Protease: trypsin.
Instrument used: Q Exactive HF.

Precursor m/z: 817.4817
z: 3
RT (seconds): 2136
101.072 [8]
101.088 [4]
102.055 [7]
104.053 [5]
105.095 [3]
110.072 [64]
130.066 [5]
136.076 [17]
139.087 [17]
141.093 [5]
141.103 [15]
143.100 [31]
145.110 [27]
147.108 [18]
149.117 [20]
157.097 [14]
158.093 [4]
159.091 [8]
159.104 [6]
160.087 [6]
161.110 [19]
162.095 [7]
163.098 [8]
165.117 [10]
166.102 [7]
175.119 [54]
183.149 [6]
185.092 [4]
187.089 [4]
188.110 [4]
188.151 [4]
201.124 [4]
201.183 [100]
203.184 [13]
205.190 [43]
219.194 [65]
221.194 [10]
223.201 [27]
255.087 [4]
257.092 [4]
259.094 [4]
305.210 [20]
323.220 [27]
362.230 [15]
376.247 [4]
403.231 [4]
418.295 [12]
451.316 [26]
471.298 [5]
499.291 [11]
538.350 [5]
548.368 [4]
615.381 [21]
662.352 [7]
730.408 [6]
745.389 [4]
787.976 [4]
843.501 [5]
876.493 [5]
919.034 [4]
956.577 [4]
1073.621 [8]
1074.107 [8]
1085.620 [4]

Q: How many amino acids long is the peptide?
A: A total of 16 residues.

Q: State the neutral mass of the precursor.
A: 2449.423 Da, where the mass equals 3 times (m/z − 1.00728).

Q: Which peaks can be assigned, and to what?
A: y1 +R (175.119), y3 +LD (403.231), y5 +LV (615.381), y6 +D (730.408), y7 +I (843.501), y8 +I (956.577), y9 +E (1085.620), y11^2 +GK[+304.2054] (787.976), b1 +[+304.2054]-G (362.230), b2 +H (499.291), b3 +Y (662.352), b5 +TI (876.493), y1-17 (158.093), b4-18 (745.389), a2 (471.298), imm. E (102.055), imm. H (110.072), imm. Y (136.076), tag ion (305.210)

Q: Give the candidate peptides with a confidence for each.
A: [+304.2054]-GHYTIGK[+304.2054]EIIDLVLDR
Est. probability: 99%
Other contenders: none

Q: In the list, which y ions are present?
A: y1, y3, y5, y6, y7, y8, y9 and y11.